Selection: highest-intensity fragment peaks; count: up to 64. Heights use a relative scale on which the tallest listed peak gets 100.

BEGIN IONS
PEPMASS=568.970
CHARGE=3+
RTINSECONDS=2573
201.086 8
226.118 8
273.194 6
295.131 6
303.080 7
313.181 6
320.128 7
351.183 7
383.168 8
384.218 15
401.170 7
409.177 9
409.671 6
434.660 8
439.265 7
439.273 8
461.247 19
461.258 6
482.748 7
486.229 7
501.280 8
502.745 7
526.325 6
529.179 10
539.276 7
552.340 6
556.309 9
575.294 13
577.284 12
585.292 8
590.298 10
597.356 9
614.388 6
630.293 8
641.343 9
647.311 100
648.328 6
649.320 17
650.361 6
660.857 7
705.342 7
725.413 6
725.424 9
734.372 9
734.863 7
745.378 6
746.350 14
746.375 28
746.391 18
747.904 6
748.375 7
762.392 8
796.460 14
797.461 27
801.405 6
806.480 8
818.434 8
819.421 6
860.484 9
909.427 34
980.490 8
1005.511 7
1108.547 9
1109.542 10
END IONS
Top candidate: LVEALAQAYVGESQAR
Est. probability: 99%
Share of listed intensity explained: 38% | Protein match: Ferritin-like diiron domain-containing protein (NEF87_002171, A0ABY6HTK6) | Protein positions: 21-36 | Species: Candidatus Lokiarchaeum
Peak labels:
mz,ion
461.25,y4
590.30,y5
647.31,y6
746.38,y7
909.43,y8
980.49,y9
1108.55,y10
526.33,b5
597.36,b6
725.42,b7
796.46,b8
630.29,y6-NH3
1109.54,y10 13C

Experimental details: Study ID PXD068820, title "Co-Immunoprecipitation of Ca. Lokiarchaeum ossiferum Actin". This sample is of Candidatus Lokiarchaeum ossiferum origin. Sample details: material: formaldehyde-crosslinked cell lysate; treatment: anti-Lokiactin antibody pull-down; extract: immunoprecipitation, on-bead digest. Enzyme: trypsin. Measured on timsTOF HT.